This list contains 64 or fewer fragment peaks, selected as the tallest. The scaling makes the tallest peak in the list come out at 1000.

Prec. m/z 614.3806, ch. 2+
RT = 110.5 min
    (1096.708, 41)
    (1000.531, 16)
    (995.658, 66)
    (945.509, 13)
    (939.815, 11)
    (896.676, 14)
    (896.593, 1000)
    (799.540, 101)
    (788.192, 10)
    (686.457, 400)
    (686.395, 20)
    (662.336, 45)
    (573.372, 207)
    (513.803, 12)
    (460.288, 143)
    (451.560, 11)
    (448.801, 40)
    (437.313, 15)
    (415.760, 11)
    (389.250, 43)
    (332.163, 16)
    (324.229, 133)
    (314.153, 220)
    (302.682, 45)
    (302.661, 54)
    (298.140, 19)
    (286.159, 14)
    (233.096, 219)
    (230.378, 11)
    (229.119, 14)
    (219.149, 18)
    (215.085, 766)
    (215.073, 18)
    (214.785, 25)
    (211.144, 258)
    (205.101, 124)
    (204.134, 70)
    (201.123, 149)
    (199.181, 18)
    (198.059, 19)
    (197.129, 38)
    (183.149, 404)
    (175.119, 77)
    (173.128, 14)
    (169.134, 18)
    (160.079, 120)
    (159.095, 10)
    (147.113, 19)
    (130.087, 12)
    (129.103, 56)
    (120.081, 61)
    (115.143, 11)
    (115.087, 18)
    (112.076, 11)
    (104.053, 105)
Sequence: MTVPILIATLR - firm, 99%
Mods: none; Formula: C56H102N14O14S; Precursor mass error: +3.7 ppm
Explained peaks: 104.05 immonium M, 169.13 internal-VP-CO, 173.13 internal-TV-CO, 175.12 y1, 183.15 internal-PI-CO, 197.13 internal-VP, 201.12 internal-TV, 205.10 a2, 211.14 internal-PI, 215.09 b2-H2O, 233.10 b2, 314.15 b3-H2O, 324.23 internal-PIL, 332.16 b3, 389.25 y3, 437.31 internal-PILI, 448.80 y8^2, 460.29 y4, 573.37 y5, 686.46 y6, 799.54 y7, 896.59 y8, 995.66 y9, 1096.71 y10

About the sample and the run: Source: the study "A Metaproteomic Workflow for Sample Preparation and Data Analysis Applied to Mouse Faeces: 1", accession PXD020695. Sample conditions: organism: mouse gut metagenome; material: faeces. Digestion protease: trypsin. Instrument and fragmentation method: Q Exactive HF, HCD.